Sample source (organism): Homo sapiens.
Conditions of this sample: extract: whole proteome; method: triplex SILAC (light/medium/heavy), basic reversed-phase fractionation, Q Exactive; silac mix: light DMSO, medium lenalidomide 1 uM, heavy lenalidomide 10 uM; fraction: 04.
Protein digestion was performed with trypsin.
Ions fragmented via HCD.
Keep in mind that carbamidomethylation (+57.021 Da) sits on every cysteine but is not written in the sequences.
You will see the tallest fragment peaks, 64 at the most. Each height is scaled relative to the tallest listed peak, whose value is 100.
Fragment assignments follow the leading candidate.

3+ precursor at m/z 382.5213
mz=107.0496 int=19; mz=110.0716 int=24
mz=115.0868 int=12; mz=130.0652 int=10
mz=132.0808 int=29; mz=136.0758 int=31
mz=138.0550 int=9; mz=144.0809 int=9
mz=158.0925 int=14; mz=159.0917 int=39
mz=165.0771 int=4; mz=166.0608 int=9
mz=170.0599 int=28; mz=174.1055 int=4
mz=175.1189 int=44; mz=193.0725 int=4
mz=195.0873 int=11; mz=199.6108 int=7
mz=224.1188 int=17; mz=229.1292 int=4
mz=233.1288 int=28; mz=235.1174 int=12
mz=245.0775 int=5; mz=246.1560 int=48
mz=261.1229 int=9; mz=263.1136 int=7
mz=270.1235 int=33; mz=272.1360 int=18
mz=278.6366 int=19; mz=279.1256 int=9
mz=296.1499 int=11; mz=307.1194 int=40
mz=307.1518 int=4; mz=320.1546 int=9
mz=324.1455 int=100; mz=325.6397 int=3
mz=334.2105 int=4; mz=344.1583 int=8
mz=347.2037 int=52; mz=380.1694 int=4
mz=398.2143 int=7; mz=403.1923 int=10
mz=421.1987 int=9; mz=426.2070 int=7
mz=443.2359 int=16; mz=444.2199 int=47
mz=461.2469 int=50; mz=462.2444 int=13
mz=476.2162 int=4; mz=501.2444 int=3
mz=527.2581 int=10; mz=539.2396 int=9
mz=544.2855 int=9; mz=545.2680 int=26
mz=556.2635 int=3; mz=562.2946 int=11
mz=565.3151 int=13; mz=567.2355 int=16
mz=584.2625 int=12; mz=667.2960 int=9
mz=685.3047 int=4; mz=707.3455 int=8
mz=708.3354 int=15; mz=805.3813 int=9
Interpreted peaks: 175.1189 -> y1 +R; 246.1560 -> y2 +A; 347.2037 -> y3 +T; 174.1055 -> y3++; 461.2469 -> y4 +N; 562.2946 -> y5 +T; 324.1455 -> b2 +WH; 421.1987 -> b3 +P; 584.2625 -> b4 +Y; 685.3047 -> b5 +T; 158.0925 -> y1-NH3; 229.1292 -> y2-NH3; 443.2359 -> y4-H2O; 444.2199 -> y4-NH3; 544.2855 -> y5-H2O; 545.2680 -> y5-NH3; 707.3455 -> y6-H2O; 708.3354 -> y6-NH3; 805.3813 -> y7-NH3; 403.1923 -> b3-H2O; 667.2960 -> b5-H2O; 296.1499 -> a2; 556.2635 -> a4; 233.1288 -> int(PY-CO); 235.1174 -> int(HP); 261.1229 -> int(PY); 476.2162 -> int(PYTN); 110.0716 -> H immonium; 136.0758 -> Y immonium; 159.0917 -> W immonium
Proposed peptide: WHPYTNTAR - 99%
PTMs: none | Chemical formula: C52H72N16O14 | Calculated monoisotopic mass: 1144.5414 Da | Bond coverage: 7 of 8 | Taxon: Homo sapiens | Precursor neutral mass: 1144.542 Da | Stretches of unproven order: W1-H2